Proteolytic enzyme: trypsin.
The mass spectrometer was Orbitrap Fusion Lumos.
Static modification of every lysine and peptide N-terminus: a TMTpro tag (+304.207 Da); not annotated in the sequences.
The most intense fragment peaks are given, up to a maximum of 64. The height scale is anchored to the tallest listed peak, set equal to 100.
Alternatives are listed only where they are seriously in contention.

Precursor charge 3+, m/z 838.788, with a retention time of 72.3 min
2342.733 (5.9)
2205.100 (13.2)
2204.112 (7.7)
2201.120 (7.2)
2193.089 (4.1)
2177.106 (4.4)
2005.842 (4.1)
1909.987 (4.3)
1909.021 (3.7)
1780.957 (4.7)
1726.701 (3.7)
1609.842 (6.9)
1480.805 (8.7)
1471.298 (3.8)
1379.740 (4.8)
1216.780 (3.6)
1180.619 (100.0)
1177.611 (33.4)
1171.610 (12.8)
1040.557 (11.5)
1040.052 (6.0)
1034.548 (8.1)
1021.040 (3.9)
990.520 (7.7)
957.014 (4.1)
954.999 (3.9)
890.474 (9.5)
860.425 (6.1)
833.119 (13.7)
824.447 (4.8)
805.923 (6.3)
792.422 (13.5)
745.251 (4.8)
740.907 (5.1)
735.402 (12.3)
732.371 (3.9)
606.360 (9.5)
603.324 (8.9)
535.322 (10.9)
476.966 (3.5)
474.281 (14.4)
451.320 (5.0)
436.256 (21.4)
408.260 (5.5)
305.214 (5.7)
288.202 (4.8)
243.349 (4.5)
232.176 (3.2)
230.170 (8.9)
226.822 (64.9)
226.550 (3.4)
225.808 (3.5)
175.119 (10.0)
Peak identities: 175.119 [y1 +R]; 288.202 [y2 +L]; 474.281 [y3 +W]; 603.324 [y4 +E]; 732.371 [y5 +E]; 860.425 [y6 +Q]; 1480.805 [y9 +TSK]; 740.907 [y9^2+]; 1609.842 [y10 +E]; 890.474 [y12^2+ +GI]; 954.999 [y13^2+ +E]; 990.520 [y14^2+ +A]; 1040.052 [y15^2+ +V]; 436.256 [b1 +M]; 535.322 [b2 +V]; 606.360 [b3 +A]; 735.402 [b4 +E]; 792.422 [b5 +G]; 1034.548 [b7 +IE]; 1021.040 [b13^2+]; 408.260 [a1]; 833.119 [prec-NH3^3+]; 305.214 [whole tag]; 1040.557 [y15^2+ iso1]
Likeliest peptide: MVAEGIETSKQEEWLR
Match confidence: 0.99
Elemental formula: C98[13C]14H182N24[15N]4O34S
Backbone bonds with an ion: 13 of 15
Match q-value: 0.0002